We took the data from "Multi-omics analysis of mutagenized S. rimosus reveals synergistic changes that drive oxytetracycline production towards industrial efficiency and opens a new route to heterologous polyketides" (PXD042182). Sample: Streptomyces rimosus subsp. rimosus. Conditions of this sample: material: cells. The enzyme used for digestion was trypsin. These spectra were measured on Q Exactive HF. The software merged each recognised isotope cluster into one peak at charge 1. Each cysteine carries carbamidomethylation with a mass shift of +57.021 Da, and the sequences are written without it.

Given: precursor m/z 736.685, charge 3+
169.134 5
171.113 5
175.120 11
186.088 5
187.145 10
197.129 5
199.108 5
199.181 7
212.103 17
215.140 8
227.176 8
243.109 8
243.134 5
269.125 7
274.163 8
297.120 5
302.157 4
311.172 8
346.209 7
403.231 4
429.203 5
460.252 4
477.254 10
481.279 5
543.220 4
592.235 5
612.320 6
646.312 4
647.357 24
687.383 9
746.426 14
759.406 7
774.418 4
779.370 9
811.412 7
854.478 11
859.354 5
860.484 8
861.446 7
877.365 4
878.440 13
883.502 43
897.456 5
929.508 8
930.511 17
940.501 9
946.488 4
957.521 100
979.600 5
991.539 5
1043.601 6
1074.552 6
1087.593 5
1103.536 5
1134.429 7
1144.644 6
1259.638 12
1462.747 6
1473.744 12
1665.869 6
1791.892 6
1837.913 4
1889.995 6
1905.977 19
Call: ANGAYDPSTMGSVPNVGLMAQK 0.90
Mods: none; Formula: C93H150N26O32S2; Calculated mass: 2207.0351 Da; Matched intensity: 36%; Cleavages seen: 9 of 21; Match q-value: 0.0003; Source protein: Isocitrate dehydrogenase [NADP] (icd2, A0ABY3ZAJ5); Residues: 393-414; Order not shown by the fragments: A1-N2, A4-D6, P7-T9, M10-V13, P14-N15, G17-L18, A20-K22
Assigned peaks:
169.134 5 unknown
171.113 5 unknown
175.120 11 unknown
186.088 5 b2
187.145 10 unknown
197.129 5 unknown
199.108 5 unknown
199.181 7 unknown
212.103 17 unknown
215.140 8 unknown
227.176 8 unknown
243.109 8 b3
243.134 5 unknown
269.125 7 unknown
274.163 8 unknown
297.120 5 b4-NH3
302.157 4 internal-GLM
311.172 8 internal-VPN
346.209 7 y3
403.231 4 unknown
429.203 5 unknown
460.252 4 unknown
477.254 10 y4
481.279 5 internal-PNVGL
543.220 4 unknown
592.235 5 b6
612.320 6 internal-PNVGLM
646.312 4 unknown
647.357 24 y6
687.383 9 unknown
746.426 14 y7
759.406 7 unknown
774.418 4 unknown
779.370 9 unknown
811.412 7 unknown
854.478 11 unknown
859.354 5 b9-H2O
860.484 8 unknown
861.446 7 unknown
877.365 4 b9
878.440 13 unknown
883.502 43 unknown
897.456 5 unknown
929.508 8 unknown
930.511 17 unknown
940.501 9 y9-NH3
946.488 4 unknown
957.521 100 y9
979.600 5 unknown
991.539 5 unknown
1043.601 6 unknown
1074.552 6 unknown
1087.593 5 unknown
1103.536 5 unknown
1134.429 7 unknown
1144.644 6 unknown
1259.638 12 unknown
1462.747 6 unknown
1473.744 12 unknown
1665.869 6 unknown
1791.892 6 unknown
1837.913 4 unknown
1889.995 6 unknown
1905.977 19 unknown